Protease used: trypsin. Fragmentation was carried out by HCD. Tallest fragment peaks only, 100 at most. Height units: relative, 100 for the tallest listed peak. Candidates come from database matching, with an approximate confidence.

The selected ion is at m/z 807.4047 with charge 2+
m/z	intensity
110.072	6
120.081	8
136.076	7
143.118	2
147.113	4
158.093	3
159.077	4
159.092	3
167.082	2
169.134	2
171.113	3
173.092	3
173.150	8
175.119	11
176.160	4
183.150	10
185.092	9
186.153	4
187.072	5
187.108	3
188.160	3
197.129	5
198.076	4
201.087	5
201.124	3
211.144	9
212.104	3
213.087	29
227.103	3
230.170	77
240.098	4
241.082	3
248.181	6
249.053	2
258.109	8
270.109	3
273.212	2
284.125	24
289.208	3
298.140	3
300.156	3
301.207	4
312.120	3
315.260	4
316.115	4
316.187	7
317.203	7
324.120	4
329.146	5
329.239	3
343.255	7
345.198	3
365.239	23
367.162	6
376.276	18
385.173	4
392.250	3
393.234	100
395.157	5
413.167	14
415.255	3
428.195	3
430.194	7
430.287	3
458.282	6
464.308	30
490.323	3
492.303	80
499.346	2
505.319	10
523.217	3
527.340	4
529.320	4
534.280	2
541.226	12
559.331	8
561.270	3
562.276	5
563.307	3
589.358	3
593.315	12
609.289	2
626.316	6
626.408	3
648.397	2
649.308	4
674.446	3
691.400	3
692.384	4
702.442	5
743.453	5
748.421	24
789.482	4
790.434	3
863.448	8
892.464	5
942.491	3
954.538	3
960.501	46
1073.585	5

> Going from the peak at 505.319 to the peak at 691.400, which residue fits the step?
The match is tryptophan (W): gap 186.081, residue mass 186.079.

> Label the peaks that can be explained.
376.276: y1 +K[+229.1629]
505.319: y2 +E
691.400: y3 +W
748.421: y4 +G
863.448: y5 +D
960.501: y6 +P
1073.585: y7 +L
213.087: b2 +PD
284.125: b3 +A
413.167: b4 +E
541.226: b5 +Q
942.491: y6-H2O
395.157: b4-H2O
523.217: b5-H2O
185.092: a2
385.173: a4
270.109: internal-PDG
316.115: internal-DAE
329.146: internal-AEQ
159.092: imm. W
230.170: intact tag

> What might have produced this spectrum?
PDAEQLPDGWEK[+229.1629] (secure)